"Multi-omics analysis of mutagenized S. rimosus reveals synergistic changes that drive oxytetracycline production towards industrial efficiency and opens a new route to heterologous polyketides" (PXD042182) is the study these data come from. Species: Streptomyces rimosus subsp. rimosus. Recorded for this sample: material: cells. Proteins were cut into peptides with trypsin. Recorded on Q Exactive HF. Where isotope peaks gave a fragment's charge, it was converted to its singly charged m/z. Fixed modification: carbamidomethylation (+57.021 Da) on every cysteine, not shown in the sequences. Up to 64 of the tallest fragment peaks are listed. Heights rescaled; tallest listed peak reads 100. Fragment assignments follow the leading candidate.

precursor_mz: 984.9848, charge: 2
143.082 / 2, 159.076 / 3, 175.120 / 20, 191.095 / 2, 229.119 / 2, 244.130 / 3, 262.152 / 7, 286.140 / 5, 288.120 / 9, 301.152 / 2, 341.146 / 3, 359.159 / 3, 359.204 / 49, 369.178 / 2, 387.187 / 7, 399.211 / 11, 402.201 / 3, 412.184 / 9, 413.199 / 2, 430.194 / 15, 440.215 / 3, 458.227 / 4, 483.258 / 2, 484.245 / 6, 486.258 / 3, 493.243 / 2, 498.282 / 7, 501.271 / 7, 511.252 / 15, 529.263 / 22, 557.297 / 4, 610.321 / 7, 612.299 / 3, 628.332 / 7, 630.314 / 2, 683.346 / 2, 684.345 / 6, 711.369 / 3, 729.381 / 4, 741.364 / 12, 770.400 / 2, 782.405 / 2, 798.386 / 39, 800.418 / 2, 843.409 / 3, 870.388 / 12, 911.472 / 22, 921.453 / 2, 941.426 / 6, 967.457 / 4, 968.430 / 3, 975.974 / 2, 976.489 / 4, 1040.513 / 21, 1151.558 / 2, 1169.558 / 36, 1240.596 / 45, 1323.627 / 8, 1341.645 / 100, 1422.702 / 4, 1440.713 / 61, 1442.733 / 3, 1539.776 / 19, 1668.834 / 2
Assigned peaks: 175.120 is y1, 262.152 is y2, 399.211 is y3, 498.282 is y4, 684.345 is y6, 741.364 is y7, 798.386 is y8, 911.472 is y9, 1040.513 is y10, 1169.558 is y11, 1240.596 is y12, 1341.645 is y13, 1440.713 is y14, 1539.776 is y15, 770.400 is y15^2+, 1668.834 is y16, 143.082 is b2, 244.130 is b3, 301.152 is b4, 430.194 is b5, 529.263 is b6, 628.332 is b7, 729.381 is b8, 800.418 is b9, 1151.558 is y11-18, 1323.627 is y13-18, 1422.702 is y14-18, 412.184 is b5-18, 511.252 is b6-18, 610.321 is b7-18, 711.369 is b8-18, 782.405 is b9-18, 402.201 is a5, 501.271 is a6, 975.974 is precursor-18^2+, 159.076 is int(TG), 229.119 is int(EV), 286.140 is int(GEV), 288.120 is int(TGE), 359.159 is int(ATGE), 387.187 is int(TGEV)
Proposed peptides:
1) AATGEVVTAEELGGGEVHSR, 0.99
Mods: none; Formula: C81H133N25O32; Calculated mass: 1967.9548 Da; Mass error: +0.1 ppm; Explained intensity: 82%; Cleavages seen: 17 of 19; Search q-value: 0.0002; Source protein: Methylmalonyl-CoA carboxyltransferase 12S subunit (SRIMR7_26280, A0ABY3ZB42); Order not shown by the fragments: G15-E16